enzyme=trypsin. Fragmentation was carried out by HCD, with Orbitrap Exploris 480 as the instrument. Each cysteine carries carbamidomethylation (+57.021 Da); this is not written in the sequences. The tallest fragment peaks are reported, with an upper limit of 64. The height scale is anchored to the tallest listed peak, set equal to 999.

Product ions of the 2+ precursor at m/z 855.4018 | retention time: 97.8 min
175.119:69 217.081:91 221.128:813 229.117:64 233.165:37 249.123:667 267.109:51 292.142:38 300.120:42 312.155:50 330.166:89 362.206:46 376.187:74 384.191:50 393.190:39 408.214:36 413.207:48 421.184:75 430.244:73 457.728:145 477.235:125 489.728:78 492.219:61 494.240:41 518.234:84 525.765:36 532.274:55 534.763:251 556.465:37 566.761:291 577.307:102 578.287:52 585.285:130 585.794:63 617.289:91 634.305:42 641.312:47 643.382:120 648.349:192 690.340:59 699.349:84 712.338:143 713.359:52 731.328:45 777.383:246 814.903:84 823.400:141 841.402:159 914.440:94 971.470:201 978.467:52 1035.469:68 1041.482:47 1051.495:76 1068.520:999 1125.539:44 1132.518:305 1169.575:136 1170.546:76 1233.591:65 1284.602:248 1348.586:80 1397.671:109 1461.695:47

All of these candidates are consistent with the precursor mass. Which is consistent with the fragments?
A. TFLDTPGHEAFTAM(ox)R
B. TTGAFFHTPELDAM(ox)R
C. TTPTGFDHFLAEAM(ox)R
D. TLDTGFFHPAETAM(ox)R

Chosen: A (TFLDTPGHEAFTAM(ox)R). Counting the matched b and y ions gives 19 for A, 2 for B, 2 for C and 4 for D.

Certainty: 99%
What each peak is:
175.119,y1
217.081,int(DT)
221.128,a2
229.117,int(LD)
249.123,b2
267.109,int(HE)
292.142,int(PGH)
312.155,int(LDT-H2O)
330.166,int(LDT)
362.206,b3
376.187,int(FLD)
393.190,y3
421.184,int(PGHE)
430.244,y4-CH4SO
457.728,y8-CH4SO²⁺
477.235,b4
489.728,y8²⁺
492.219,int(PGHEA)
494.240,y4
518.234,y9²⁺
534.763,y10-CH4SO²⁺
566.761,y10²⁺
577.307,y5-CH4SO
578.287,b5
617.289,y11²⁺
641.312,y5
648.349,y6-CH4SO
712.338,y6
823.400,precursor-CH4SO²⁺
841.402,y7
971.470,y9-CH4SO
1035.469,y9
1051.495,b10-H2O
1068.520,y10-CH4SO
1132.518,y10
1169.575,y11-CH4SO
1233.591,y11
1284.602,y12-CH4SO
1348.586,y12
1461.695,y13